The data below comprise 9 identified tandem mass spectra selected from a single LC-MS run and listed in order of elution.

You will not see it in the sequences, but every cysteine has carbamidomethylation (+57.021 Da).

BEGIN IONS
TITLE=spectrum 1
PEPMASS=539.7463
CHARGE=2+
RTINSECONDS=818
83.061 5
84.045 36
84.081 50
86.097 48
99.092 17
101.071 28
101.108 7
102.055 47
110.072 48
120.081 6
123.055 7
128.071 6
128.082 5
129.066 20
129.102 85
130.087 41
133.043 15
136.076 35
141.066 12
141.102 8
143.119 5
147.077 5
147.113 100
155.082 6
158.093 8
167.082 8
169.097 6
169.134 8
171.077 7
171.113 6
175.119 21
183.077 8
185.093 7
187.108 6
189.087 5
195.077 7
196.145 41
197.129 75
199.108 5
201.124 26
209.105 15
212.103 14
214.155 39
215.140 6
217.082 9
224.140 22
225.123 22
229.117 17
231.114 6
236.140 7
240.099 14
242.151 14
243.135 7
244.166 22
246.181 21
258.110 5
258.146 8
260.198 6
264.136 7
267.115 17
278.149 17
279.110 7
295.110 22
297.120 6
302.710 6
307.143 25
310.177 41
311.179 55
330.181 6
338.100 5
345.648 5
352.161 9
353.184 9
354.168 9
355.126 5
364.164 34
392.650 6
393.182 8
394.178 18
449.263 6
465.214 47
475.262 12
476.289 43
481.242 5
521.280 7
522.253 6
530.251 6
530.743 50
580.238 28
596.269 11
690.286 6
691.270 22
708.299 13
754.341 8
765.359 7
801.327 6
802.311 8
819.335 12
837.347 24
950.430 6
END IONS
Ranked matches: {"QLEQDTGCK": "99%"}
Interpreted peaks: {"84.05": "imm E-18", "84.08": "imm K-17", "86.10": "imm L/I", "101.07": "a1", "101.11": "imm K", "102.06": "imm E", "129.10": "y1-18", "130.09": "y1-17", "133.04": "imm C(cam)", "147.11": "y1", "214.16": "a2", "224.14": "b2-18", "225.12": "b2-17", "242.15": "b2", "307.14": "y2", "345.65": "y6-18^2", "353.18": "b3-18", "354.17": "b3-17", "364.16": "y3", "465.21": "y4", "481.24": "b4-18", "530.74": "precursor-18^2", "580.24": "y5", "596.27": "b5-18", "690.29": "y6-18", "691.27": "y6-17", "708.30": "y6", "754.34": "b7-18", "819.34": "y7-18", "837.35": "y7", "950.43": "y8"}

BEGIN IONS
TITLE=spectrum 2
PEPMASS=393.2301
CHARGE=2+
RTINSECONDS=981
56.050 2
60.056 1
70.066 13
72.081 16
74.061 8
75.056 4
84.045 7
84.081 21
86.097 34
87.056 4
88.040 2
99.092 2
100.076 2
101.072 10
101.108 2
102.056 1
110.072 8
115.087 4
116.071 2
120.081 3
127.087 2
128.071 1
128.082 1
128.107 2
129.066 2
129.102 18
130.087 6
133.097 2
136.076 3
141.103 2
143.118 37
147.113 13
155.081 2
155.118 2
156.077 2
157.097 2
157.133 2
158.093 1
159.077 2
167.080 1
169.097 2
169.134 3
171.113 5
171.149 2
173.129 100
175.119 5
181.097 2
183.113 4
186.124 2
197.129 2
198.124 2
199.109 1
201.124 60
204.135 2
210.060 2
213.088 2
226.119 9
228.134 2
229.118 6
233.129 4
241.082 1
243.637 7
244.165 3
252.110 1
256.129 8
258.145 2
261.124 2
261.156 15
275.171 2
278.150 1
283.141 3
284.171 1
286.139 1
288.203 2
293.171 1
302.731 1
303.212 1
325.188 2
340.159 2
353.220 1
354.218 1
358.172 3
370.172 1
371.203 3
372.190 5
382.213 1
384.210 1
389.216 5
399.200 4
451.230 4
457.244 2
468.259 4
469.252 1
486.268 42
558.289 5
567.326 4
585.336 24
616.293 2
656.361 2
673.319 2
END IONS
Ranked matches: {"TVVPQGGK": "99%"}
Interpreted peaks: {"70.07": "imm P", "72.08": "imm V", "74.06": "a1", "84.05": "imm Q-17", "84.08": "imm K-17", "101.07": "imm Q", "101.11": "imm K", "129.10": "y1-18", "130.09": "y1-17", "147.11": "y1", "169.13": "internal-VP-28", "173.13": "a2", "183.11": "b2-18", "186.12": "y2-18", "197.13": "internal-VP", "198.12": "internal-PQ-28", "201.12": "b2", "204.14": "y2", "226.12": "internal-PQ", "243.64": "y5^2", "261.16": "y3", "283.14": "internal-PQG", "293.17": "y6^2", "325.19": "internal-VPQ", "340.16": "internal-PQGG", "371.20": "y4-18", "372.19": "y4-17", "389.22": "y4", "486.27": "y5", "585.34": "y6"}

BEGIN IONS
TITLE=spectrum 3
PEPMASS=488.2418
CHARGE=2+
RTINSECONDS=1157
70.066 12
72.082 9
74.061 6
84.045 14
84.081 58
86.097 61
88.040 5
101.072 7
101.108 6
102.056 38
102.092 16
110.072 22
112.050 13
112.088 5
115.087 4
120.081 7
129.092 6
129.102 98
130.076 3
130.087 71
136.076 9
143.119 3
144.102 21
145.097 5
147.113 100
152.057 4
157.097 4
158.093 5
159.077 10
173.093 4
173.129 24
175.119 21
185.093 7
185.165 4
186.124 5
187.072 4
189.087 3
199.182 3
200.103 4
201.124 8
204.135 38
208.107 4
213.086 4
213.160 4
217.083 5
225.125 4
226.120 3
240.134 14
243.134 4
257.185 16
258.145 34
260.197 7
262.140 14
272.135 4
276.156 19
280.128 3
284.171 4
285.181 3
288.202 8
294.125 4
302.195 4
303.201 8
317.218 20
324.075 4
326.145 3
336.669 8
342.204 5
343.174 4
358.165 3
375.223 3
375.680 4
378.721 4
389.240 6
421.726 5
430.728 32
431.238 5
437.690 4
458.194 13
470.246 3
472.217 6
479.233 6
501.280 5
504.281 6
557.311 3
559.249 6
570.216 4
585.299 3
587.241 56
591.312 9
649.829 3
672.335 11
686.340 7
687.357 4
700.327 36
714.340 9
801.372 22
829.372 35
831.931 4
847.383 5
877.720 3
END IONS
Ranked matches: {"DARDELEK": "99%"}
Interpreted peaks: {"84.05": "imm E-18", "84.08": "imm K-17", "86.10": "imm L/I", "88.04": "a1", "101.11": "imm K", "102.06": "imm E", "112.09": "imm R-17", "129.10": "y1-18", "130.09": "y1-17", "147.11": "y1", "159.08": "a2", "187.07": "b2", "258.15": "y2-18", "276.16": "y2", "294.13": "b5^2", "326.15": "b3-17", "343.17": "b3", "389.24": "y3", "421.73": "y7-18^2", "430.73": "y7^2", "472.22": "internal-ARDE", "479.23": "precursor-18^2", "559.25": "a5", "570.22": "b5-17", "587.24": "b5", "672.34": "a6", "700.33": "b6", "801.37": "a7", "829.37": "b7"}

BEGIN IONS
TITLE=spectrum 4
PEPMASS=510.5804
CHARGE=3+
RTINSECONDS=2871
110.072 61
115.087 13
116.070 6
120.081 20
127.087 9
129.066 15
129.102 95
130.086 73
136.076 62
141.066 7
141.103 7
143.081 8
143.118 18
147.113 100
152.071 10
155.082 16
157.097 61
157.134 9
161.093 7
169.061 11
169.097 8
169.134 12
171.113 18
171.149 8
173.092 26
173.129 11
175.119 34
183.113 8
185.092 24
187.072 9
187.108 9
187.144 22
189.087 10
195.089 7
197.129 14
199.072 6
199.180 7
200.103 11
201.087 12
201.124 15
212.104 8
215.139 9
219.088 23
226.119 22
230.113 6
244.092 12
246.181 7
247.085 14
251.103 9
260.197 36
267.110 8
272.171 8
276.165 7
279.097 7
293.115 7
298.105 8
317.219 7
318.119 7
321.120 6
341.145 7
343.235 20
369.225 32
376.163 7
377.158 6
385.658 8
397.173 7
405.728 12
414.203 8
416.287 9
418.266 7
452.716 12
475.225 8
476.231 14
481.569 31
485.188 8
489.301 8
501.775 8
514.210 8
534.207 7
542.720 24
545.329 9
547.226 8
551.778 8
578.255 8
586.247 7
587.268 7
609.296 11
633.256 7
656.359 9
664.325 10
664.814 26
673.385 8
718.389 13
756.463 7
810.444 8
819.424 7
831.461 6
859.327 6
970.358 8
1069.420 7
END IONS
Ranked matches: {"SPQDYEHQEGVLK": "99%"}
Interpreted peaks: {"110.07": "imm H", "129.10": "y1-18", "130.09": "y1-17", "136.08": "imm Y", "147.11": "y1", "157.10": "a2", "185.09": "b2", "260.20": "y2", "341.15": "internal-PQD", "405.73": "y7^2", "416.29": "y4", "481.57": "y12^3", "545.33": "y5", "551.78": "y9^2", "609.30": "y10^2", "633.26": "internal-PQDYE", "656.36": "y6-17", "664.33": "y11-18^2", "664.81": "y11-17^2", "673.39": "y6", "810.44": "y7"}

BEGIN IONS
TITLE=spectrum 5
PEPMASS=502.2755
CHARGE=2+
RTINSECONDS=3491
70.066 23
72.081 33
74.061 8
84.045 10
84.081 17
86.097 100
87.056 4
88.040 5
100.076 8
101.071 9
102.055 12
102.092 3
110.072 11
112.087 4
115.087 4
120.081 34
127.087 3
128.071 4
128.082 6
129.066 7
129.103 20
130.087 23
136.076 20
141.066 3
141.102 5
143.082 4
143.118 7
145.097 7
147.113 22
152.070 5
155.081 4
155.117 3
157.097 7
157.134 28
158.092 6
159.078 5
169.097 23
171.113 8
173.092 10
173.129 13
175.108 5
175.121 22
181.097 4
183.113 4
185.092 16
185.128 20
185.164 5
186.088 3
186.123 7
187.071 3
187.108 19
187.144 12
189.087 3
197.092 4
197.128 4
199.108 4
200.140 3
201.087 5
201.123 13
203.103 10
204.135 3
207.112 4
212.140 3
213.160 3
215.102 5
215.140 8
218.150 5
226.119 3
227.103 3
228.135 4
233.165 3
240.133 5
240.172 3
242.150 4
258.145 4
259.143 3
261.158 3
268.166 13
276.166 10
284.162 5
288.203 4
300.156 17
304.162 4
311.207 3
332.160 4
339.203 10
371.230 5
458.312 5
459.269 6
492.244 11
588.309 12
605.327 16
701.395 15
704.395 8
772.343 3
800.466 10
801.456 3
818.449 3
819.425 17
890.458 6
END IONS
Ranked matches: {"LADVISETR": "99%"}
Interpreted peaks: {"72.08": "imm V", "74.06": "imm T", "84.05": "imm E-18", "86.10": "imm L/I", "88.04": "imm D", "102.06": "imm E", "112.09": "imm R-17", "157.13": "a2", "158.09": "y1-17", "175.12": "y1", "185.13": "b2", "259.14": "y2-17", "276.17": "y2", "300.16": "b3", "492.24": "y4", "588.31": "y5-17", "605.33": "y5", "704.40": "y6", "819.43": "y7", "890.46": "y8"}

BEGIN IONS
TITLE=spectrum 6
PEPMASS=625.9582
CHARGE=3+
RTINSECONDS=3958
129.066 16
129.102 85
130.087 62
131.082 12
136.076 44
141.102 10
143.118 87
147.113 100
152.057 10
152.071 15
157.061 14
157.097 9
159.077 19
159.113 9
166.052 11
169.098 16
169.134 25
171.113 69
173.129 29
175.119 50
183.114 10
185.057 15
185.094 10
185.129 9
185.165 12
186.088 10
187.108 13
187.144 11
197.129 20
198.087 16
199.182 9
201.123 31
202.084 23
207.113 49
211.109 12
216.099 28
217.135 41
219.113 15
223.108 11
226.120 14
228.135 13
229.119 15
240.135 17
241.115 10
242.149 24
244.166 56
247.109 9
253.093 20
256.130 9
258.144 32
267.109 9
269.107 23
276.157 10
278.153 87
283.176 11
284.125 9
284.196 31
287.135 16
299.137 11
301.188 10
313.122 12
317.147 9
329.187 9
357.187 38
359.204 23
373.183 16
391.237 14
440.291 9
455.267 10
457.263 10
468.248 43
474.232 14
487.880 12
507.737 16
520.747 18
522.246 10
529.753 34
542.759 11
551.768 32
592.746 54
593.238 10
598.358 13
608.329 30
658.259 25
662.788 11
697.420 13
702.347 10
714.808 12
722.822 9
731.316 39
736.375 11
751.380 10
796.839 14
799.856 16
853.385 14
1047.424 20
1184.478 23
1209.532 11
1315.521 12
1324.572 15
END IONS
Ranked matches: {"AVLMHDDDLDRTTDMK": "99%"}
Interpreted peaks: {"129.10": "y1-18", "130.09": "y1-17", "143.12": "a2", "147.11": "y1", "171.11": "b2", "278.15": "y2", "284.20": "b3", "359.20": "internal-RTT", "373.18": "internal-DRT", "474.23": "internal-DRTT", "662.79": "y11^2", "731.32": "y12^2", "751.38": "y6", "796.84": "y13^2", "799.86": "b14^2", "853.39": "y14^2", "1209.53": "y10", "1324.57": "y11"}

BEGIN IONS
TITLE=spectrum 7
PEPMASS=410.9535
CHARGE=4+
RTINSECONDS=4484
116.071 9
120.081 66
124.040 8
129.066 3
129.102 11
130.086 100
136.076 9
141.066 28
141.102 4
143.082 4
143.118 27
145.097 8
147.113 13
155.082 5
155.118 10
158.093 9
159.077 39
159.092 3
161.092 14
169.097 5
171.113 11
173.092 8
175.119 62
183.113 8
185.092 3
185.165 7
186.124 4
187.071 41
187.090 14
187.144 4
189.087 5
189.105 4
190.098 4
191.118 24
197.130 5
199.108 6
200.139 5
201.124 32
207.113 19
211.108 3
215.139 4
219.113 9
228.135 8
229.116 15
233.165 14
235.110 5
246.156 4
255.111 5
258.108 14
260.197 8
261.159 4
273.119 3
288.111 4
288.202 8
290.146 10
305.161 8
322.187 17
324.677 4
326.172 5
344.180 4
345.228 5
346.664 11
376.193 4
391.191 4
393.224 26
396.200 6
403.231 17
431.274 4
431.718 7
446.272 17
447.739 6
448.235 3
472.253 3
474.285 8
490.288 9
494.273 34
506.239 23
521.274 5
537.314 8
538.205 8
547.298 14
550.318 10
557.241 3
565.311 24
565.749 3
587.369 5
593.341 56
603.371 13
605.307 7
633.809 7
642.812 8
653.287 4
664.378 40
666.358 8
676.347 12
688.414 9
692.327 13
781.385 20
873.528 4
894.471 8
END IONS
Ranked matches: {"SLFAADSSGLSDPFAR": "90%"}
Interpreted peaks: {"120.08": "imm F", "158.09": "y1-17", "175.12": "y1", "183.11": "b2-18", "201.12": "b2", "246.16": "y2", "393.22": "y3", "472.25": "b5-18", "605.31": "y5", "692.33": "b7"}

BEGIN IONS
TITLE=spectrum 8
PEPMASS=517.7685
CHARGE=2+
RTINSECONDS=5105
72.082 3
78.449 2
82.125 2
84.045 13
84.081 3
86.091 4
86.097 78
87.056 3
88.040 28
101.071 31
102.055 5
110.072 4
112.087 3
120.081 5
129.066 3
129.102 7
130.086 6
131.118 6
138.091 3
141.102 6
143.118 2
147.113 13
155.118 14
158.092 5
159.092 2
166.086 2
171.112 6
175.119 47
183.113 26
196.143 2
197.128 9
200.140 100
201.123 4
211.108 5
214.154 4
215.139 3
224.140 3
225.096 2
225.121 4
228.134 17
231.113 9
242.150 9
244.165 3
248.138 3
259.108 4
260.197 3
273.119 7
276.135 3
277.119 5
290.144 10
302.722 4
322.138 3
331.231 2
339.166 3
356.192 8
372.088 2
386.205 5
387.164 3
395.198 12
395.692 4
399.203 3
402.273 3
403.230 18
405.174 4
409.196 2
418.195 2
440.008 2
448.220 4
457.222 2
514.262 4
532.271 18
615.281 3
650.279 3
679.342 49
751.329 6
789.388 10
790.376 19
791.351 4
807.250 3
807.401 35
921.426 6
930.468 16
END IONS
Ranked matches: {"NLQFEIDR": "99%"}
Interpreted peaks: {"84.05": "imm E-18", "86.10": "imm L/I", "87.06": "a1", "88.04": "imm D", "101.07": "imm Q", "102.06": "imm E", "112.09": "imm R-17", "120.08": "imm F", "158.09": "y1-17", "175.12": "y1", "200.14": "a2", "211.11": "b2-17", "214.15": "internal-LQ-28", "228.13": "b2", "242.15": "internal-LQ", "248.14": "internal-QF-28", "259.11": "internal-FE-18", "273.12": "y2-17", "276.14": "internal-QF", "277.12": "internal-FE", "290.14": "y2", "339.17": "b3-17", "356.19": "b3", "386.21": "y3-17", "387.16": "internal-QFE-18", "395.20": "y6-18^2", "395.69": "y6-17^2", "403.23": "y3", "405.17": "internal-QFE", "514.26": "y4-18", "532.27": "y4", "615.28": "b5-17", "679.34": "y5", "789.39": "y6-18", "790.38": "y6-17", "807.40": "y6"}

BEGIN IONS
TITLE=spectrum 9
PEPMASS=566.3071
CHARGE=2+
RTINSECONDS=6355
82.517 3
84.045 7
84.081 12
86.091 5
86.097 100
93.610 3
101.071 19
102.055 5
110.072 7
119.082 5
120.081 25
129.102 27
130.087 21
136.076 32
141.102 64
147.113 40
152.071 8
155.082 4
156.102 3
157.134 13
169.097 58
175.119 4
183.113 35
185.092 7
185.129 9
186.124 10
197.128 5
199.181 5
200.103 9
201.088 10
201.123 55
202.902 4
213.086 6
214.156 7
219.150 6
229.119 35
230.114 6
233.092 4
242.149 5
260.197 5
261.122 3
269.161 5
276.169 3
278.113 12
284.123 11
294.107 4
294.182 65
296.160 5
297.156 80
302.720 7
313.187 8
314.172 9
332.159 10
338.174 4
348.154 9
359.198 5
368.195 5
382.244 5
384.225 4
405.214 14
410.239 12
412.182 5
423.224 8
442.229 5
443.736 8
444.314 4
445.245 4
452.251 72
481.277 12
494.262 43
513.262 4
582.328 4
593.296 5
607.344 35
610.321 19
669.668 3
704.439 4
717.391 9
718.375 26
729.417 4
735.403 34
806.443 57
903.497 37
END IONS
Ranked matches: {"LDPAQIAEFK": "99%"}
Interpreted peaks: {"84.05": "imm E-18", "84.08": "imm K-17", "86.10": "imm L/I", "101.07": "imm Q", "102.06": "imm E", "120.08": "imm F", "129.10": "y1-18", "130.09": "y1-17", "141.10": "internal-PA-28", "147.11": "y1", "157.13": "internal-IA-28", "169.10": "internal-PA", "185.09": "internal-DP-28", "185.13": "internal-IA", "200.10": "internal-AQ", "201.09": "internal-AE", "201.12": "a2", "213.09": "internal-DP", "214.16": "internal-QI-28", "229.12": "b2", "242.15": "internal-QI", "276.17": "y2-18", "284.12": "internal-DPA", "294.18": "y2", "296.16": "internal-IAE-18", "297.16": "internal-PAQ", "313.19": "internal-AQI", "314.17": "internal-IAE", "348.15": "internal-AEF", "359.20": "y6-18^2", "384.23": "internal-AQIA", "405.21": "y3-18", "410.24": "internal-PAQI", "412.18": "internal-DPAQ", "423.22": "y3", "442.23": "internal-QIAE", "443.74": "y8-17^2", "452.25": "y8^2", "481.28": "internal-PAQIA", "494.26": "y4", "607.34": "y5", "610.32": "internal-PAQIAE", "717.39": "y6-18", "718.38": "y6-17", "735.40": "y6", "806.44": "y7", "903.50": "y8"}

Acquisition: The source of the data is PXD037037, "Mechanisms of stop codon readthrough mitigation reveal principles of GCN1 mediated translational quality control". The study's record names Caenorhabditis elegans and Homo sapiens. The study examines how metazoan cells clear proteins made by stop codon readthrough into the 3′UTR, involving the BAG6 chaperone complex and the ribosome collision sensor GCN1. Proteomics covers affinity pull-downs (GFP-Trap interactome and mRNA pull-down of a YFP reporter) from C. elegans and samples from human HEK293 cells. Protease used: trypsin. The peptide ions were fragmented by HCD; the mass spectrometer was Q Exactive HF.